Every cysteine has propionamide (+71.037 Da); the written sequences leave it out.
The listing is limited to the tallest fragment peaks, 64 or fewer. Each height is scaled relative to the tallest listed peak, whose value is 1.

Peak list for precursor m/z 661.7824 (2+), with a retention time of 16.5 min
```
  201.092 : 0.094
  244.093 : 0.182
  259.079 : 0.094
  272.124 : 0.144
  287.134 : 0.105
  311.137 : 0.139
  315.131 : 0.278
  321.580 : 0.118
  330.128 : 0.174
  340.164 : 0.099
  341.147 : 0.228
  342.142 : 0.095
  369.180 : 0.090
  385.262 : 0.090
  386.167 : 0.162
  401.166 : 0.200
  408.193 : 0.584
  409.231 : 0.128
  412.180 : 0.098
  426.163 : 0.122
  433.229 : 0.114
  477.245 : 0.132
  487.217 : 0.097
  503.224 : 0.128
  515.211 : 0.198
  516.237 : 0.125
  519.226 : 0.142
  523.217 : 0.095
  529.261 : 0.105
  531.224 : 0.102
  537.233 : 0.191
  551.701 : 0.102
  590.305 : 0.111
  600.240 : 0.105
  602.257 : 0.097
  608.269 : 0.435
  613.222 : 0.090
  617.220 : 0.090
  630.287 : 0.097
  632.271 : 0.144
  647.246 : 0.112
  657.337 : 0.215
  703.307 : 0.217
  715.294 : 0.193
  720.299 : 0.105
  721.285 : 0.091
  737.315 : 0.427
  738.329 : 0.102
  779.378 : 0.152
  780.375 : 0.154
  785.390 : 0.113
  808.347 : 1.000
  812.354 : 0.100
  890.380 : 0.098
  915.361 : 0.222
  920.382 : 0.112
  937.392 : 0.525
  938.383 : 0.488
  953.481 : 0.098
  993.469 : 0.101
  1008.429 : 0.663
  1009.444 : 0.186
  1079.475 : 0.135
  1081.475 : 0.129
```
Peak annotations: y3 = 408.19, y4 = 537.23, y5 = 608.27, y6 = 737.32, y7 = 808.35, y8 = 937.39, y9 = 1008.43, y10 = 1079.48, b3 = 244.09, b4 = 315.13, b5 = 386.17, b6 = 515.21, b8 = 715.29, b10 = 915.36, y4-H2O = 519.23, y6-NH3 = 720.30, y8-NH3 = 920.38, y10-H2O++ = 531.22, a4 = 287.13, a6 = 487.22, int EAA = 272.12, int EAE = 330.13, int EAAE = 401.17
Putative IDs:
- GGEAAEAEAEKCS [99%]
Mass error: +3.5 ppm
Backbone bonds with an ion: 8 of 12
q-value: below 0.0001
Protein match: Metallothionein-3 (MT3, P25713)
Protein's organism: Homo sapiens
Neutral mass: 1321.550 Da
Termini: one end was not made by the enzyme
Residues the ladder does not order: G1-E3, K11-S13

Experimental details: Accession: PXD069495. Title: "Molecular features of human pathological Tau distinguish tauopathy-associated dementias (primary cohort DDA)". Sample from Homo sapiens. Conditions of this sample: material: cerebral cortex; clinical group: Alzheimer disease; extract: sarkosyl-insoluble fraction. Digestion enzyme: trypsin. Spectrometer: timsTOF Pro.